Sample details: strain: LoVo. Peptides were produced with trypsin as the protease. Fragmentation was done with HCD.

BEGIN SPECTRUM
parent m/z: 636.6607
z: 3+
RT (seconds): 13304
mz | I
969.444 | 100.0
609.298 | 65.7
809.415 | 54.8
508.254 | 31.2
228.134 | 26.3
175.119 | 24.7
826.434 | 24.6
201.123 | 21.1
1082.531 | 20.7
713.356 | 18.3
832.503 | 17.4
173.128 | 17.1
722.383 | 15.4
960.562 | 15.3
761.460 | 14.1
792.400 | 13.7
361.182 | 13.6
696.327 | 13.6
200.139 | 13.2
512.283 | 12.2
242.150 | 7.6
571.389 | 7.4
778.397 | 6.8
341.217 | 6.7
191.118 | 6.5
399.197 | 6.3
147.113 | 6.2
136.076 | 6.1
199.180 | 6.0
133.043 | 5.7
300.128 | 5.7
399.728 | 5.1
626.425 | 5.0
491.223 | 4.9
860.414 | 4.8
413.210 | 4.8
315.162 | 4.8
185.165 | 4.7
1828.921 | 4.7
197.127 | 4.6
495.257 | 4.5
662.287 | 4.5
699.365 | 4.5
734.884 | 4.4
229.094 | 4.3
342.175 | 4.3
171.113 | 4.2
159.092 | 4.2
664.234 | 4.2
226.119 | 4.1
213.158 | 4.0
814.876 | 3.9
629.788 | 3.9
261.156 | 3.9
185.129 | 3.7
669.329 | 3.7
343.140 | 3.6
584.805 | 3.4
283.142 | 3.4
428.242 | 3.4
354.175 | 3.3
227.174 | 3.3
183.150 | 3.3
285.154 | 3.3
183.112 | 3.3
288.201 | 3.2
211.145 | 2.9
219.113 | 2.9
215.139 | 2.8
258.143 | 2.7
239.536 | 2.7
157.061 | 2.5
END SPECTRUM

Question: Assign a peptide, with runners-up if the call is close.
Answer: INNAVSNIIC(cam)SITFGER (prob. 99%)

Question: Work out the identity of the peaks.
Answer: imm(C(cam)) at 133.043 | int. AV at 171.113 | int. SI-CO at 173.128 | y1+ at 175.119 | int. SI-H2O at 183.112 | int. IT-H2O at 197.127 | int. II-CO at 199.180 | a2+ at 200.139 | int. SI at 201.123 | int. IT at 215.139 | int. II at 227.174 | b2+ at 228.134 | int. NN at 229.094 | int. AVS at 258.143 | int. NAV at 285.154 | int. NNA at 300.128 | int. NII at 341.217 | b3+ at 342.175 | y3+ at 361.182 | int. NNAV at 399.197 | b4+ at 413.210 | y4-NH3+ at 491.223 | b5-NH3+ at 495.257 | y4+ at 508.254 | b5+ at 512.283 | y5+ at 609.298 | b7-NH3+ at 696.327 | b7+ at 713.356 | y6+ at 722.383 | y7+ at 809.415 | b8+ at 826.434 | y8+ at 969.444 | y9+ at 1082.531

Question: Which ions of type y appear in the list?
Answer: y1, y3, y4, y5, y6, y7, y8 and y9.

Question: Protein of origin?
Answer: Cytochrome P450 2J2 (CYP2J2, P51589), residues 184 to 200.

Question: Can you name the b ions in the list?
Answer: b2, b3, b4, b5, b7 and b8.